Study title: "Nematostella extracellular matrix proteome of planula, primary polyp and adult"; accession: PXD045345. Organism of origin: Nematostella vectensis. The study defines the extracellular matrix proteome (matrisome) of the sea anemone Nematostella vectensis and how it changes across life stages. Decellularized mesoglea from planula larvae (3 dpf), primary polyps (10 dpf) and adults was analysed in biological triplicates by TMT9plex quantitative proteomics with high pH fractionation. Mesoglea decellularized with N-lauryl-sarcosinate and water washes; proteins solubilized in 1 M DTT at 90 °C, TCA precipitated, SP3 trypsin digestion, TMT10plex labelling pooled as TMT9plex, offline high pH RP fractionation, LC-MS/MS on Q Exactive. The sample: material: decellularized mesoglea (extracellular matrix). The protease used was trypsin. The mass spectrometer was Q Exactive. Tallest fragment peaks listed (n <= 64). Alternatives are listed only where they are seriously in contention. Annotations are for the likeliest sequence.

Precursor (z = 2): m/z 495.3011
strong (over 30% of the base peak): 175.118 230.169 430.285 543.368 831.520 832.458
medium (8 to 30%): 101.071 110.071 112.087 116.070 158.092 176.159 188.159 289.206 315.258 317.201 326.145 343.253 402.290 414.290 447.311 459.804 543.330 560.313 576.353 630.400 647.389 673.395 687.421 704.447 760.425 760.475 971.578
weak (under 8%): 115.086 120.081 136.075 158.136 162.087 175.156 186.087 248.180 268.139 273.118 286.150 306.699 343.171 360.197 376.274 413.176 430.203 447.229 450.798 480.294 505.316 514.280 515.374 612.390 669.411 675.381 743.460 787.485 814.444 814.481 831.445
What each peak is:
* 175.118 = y1
* 360.197 = y3
* 447.229 = y4
* 560.313 = y5
* 673.395 = y6
* 317.201 = b1
* 430.285 = b2
* 543.368 = b3
* 630.400 = b4
* 687.421 = b5
* 158.092 = y1-NH3
* 286.150 = y2-NH3
* 343.171 = y3-NH3
* 430.203 = y4-NH3
* 612.390 = b4-H2O
* 669.411 = b5-H2O
* 289.206 = a1
* 402.290 = a2
* 515.374 = a3
* 273.118 = internal SGQ
* 101.071 = immonium Q
* 112.087 = immonium R-NH3
* 230.169 = tag ion
Sequences that fit: {"[TMT6plex]-SILSGQR": "99%"}
Theoretical neutral mass: 988.5868 Da
Matched intensity: 50%
Backbone bonds with an ion: 6 of 6
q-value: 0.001
Protein: Large ribosomal subunit protein uL13 (NEMVEDRAFT_v1g188032, A7SBZ8)
Location: 26-32
Organism: Nematostella vectensis
Observed mass: 988.588 Da
Residues the ladder does not order: none